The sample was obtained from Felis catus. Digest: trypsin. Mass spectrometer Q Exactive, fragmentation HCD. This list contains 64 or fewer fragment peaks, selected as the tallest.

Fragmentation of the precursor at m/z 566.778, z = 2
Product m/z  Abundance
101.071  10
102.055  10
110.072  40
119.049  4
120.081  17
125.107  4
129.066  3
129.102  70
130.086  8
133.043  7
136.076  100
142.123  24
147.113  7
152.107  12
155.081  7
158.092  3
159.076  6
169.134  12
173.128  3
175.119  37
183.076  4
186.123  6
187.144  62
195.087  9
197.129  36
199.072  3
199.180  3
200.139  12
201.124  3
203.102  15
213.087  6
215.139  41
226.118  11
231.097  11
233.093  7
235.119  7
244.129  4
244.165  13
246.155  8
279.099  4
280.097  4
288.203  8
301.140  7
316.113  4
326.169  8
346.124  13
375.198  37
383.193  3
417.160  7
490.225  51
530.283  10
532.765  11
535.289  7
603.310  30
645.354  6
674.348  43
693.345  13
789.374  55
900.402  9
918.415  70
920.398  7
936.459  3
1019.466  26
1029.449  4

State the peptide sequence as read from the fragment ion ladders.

The precursor ion (m/z 566.778, charge 2+) has a neutral mass of 1131.541 Da.

Reading from the C-terminal end, the y series starts at water plus a proton (19.018):
y1 175.119: +156.101 = R
y3 375.198: +200.079 = tentatively A + E, order unknown
y4 490.225: +115.027 = D
y5 603.310: +113.085 = L/I
y6 674.348: +71.038 = A
y7 789.374: +115.026 = D
y8 918.415: +129.041 = E
y9 1019.466: +101.051 = T
The whole peptide (MH+) lies 113.08 above the last y ion, matching L/I

Sequence with mass gaps: LTEDALD<200.079>R. I and L are not distinguished.

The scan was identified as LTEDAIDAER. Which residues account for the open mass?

200.079 = AE (calculated 200.080)
The peptide's calculated mass is 1131.541 Da.

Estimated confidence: 99%
Ions assigned: 175.119 is y1, 375.198 is y3, 490.225 is y4, 603.310 is y5, 674.348 is y6, 789.374 is y7, 918.415 is y8, 1019.466 is y9, 215.139 is b2, 158.092 is y1-NH3, 900.402 is y8-H2O, 197.129 is b2-H2O, 326.169 is b3-H2O, 187.144 is a2, 203.102 is int. TE-CO, 213.087 is int. TE-H2O, 231.097 is int. TE, 316.113 is int. EDA, 346.124 is int. TED, 417.160 is int. TEDA, 102.055 is Imm-E